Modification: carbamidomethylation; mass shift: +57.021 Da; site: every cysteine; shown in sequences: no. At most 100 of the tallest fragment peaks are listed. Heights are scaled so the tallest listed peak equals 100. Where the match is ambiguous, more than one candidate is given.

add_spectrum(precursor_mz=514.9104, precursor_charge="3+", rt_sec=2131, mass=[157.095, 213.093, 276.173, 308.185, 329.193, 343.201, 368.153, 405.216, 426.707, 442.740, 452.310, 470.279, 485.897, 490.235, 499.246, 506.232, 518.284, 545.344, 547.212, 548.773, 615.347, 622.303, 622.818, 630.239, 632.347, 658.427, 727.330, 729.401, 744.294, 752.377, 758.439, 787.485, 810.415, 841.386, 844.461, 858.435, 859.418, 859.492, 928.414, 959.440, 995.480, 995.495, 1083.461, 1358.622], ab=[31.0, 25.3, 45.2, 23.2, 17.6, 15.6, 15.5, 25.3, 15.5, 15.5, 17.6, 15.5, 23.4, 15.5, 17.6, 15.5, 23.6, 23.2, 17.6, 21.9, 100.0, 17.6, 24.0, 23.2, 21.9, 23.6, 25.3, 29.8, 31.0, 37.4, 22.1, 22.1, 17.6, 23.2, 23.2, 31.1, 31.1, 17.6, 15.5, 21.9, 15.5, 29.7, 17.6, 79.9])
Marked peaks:
157.095: a2
405.216: y3
485.897: y12^3
518.284: y4
548.773: y9^2
615.347: y5
622.303: y10^2
729.401: y6
858.435: y7
995.495: y8
1358.622: y11
Call: SPDFTHENPLETR (prob. 99%)
Modifications: none | Molecular formula: C66H99N19O24 | Calculated mass: 1541.7110 Da | Precursor mass error: -1.1 ppm | Bond coverage: 10 of 12 | Precursor neutral mass: 1541.709 Da | Order taken from the database: E11-R13

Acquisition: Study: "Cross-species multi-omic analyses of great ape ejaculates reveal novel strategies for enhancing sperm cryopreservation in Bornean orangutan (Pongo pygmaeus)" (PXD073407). The study covers Pan troglodytes and Pongo pygmaeus. Digested with trypsin. Data were collected on Orbitrap Fusion.